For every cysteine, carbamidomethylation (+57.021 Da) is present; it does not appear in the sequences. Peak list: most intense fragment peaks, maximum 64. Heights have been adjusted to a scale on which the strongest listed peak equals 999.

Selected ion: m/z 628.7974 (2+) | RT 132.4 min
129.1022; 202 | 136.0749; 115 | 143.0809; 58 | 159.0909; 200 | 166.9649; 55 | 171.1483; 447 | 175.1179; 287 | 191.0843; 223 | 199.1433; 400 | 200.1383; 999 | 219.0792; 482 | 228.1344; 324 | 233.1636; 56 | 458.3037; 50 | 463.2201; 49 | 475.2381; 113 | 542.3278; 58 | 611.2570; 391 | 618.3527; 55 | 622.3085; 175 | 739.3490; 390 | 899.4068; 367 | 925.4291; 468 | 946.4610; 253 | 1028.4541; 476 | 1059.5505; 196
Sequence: SMIWKFECR
Reliability: very strong
Modified residues: only the fixed ones
Chemical formula: C56H85N15O14S2
Error: -3.1 ppm
Explained intensity: 36%
Bonds covered: 5 of 8
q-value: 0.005
Protein's organism: Pseudomonas putida
Precursor neutral mass: 1255.580 Da
Assigned peaks: 159.0909 -> W immonium; 175.1179 -> y1; 191.0843 -> a2; 219.0792 -> b2; 463.2201 -> y6²⁺; 611.2570 -> y4; 739.3490 -> y5; 925.4291 -> y6

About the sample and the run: Species: Pseudomonas putida KT2440. Sample details: strain: PaW85 (KT2440 isogenic); material: whole cells; genotype: truA deletion; medium: M9 glucose + casamino acids; time: mid-log phase. Digestion of the proteins employed trypsin. The data come from LTQ Orbitrap XL.